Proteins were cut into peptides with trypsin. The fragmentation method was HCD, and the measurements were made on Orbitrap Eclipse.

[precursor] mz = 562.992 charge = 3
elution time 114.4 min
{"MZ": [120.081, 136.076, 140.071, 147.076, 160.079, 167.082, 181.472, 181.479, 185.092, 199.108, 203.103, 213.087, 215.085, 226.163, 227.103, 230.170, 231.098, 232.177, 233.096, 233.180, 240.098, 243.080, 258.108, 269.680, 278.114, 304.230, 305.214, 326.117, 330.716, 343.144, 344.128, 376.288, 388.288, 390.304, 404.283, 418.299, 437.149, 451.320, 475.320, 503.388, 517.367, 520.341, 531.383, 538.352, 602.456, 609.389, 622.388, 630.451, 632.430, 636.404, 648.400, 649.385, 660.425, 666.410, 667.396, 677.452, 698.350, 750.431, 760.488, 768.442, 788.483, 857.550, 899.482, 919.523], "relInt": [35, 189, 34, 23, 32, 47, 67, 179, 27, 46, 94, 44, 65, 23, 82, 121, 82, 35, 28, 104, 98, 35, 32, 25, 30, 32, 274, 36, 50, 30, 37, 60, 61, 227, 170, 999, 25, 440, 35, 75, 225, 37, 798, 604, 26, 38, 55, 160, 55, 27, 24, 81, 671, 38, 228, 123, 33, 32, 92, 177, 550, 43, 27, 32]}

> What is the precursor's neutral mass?
1685.954 Da = 3 × (m/z − 1.00728).

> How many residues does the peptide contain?
Peptide length = 9 residues.

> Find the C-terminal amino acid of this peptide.
Lysine [K].

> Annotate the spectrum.
451.320 is y1 +K[TMTpro] | 226.163 is y1++ | 538.352 is y2 +S | 269.680 is y2++ | 667.396 is y3 +E | 768.442 is y4 +T | 899.482 is y5 +M | 418.299 is b1 +[TMTpro]-L | 531.383 is b2 +I | 660.425 is b3 +E | 788.483 is b4 +Q | 919.523 is b5 +M | 520.341 is y2-H2O | 649.385 is y3-H2O | 750.431 is y4-H2O | 390.304 is a1 | 503.388 is a2 | 632.430 is a3 | 760.488 is a4 | 203.103 is TE-CO internal | 213.087 is TE-H2O internal | 215.085 is MT-H2O internal | 231.098 is TE internal | 233.096 is MT internal | 240.098 is EQ-H2O internal | 258.108 is EQ internal | 305.214 is cleaved tag

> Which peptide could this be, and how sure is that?
[TMTpro]-LIEQMTESK[TMTpro]
Probability: 99%

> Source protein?
RAD50-interacting protein 1 (Rint1, Q8BZ36, Mus musculus), residues 77 to 85.

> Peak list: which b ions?
b1, b2, b3, b4 and b5.